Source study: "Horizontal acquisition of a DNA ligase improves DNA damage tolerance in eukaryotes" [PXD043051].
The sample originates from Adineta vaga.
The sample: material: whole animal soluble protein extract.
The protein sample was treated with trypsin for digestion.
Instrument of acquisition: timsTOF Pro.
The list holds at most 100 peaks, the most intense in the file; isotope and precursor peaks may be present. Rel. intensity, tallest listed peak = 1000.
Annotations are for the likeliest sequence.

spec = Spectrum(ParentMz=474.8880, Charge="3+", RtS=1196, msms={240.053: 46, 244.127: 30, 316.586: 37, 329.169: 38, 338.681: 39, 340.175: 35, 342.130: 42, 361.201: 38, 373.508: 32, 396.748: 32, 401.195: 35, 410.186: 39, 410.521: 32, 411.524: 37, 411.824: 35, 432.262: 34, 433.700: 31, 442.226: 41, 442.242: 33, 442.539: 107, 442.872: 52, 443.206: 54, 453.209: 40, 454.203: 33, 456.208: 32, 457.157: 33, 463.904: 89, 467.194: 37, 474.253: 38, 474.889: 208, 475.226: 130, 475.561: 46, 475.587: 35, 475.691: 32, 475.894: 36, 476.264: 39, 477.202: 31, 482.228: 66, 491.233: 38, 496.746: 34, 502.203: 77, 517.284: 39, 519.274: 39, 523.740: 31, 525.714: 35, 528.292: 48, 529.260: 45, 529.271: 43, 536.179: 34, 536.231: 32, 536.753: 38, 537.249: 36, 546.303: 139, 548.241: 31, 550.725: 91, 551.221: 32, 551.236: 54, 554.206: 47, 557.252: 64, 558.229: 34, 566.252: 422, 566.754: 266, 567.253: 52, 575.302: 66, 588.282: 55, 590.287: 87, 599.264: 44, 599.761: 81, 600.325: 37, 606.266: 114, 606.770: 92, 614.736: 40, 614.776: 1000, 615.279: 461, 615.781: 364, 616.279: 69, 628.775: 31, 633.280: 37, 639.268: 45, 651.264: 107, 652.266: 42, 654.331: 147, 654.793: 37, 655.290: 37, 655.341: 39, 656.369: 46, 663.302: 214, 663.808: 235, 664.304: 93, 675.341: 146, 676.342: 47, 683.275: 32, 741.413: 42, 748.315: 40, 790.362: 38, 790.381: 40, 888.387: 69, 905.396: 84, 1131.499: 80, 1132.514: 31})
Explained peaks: 432.262 y3 +REK, 546.303 y4 +N, 675.341 y5 +E, 790.362 y6 +D, 905.396 y7 +D, 453.209 y7++, 1131.499 y9 +PE, 566.252 y9++, 614.776 y10++ +P, 410.186 y10+++, 663.302 y11++ +P, 442.539 y11+++, 633.280 b6, 748.315 b7 +D, 528.292 y4-H2O, 529.271 y4-NH3, 329.169 y5-H2O++, 888.387 y7-NH3, 557.252 y9-H2O++, 606.266 y10-NH3++, 654.793 y11-NH3++, 474.889 p+++, 342.130 int. PED, 457.157 int. PEDD, 651.264 int. PPPEDD, 410.521 y10+++ iso1, 442.872 y11+++ iso1, 443.206 y11+++ iso2, 475.226 p+++ iso1, 475.561 p+++ iso2, 475.894 p+++ iso3, 566.754 y9++ iso1, 567.253 y9++ iso2, 606.770 y10-NH3++ iso1, 615.279 y10++ iso1, 615.781 y10++ iso2, 616.279 y10++ iso3, 652.266 int. PPPEDD iso1, 655.290 y11-NH3++ iso1, 663.808 y11++ iso1, 676.342 y5 iso1
Plausible peptides:
1. PPPPEDDENREK 99%
Mods: none
Elemental formula: C59H91N17O24
Calculated monoisotopic mass: 1421.6423 Da
Bonds covered: 8 of 11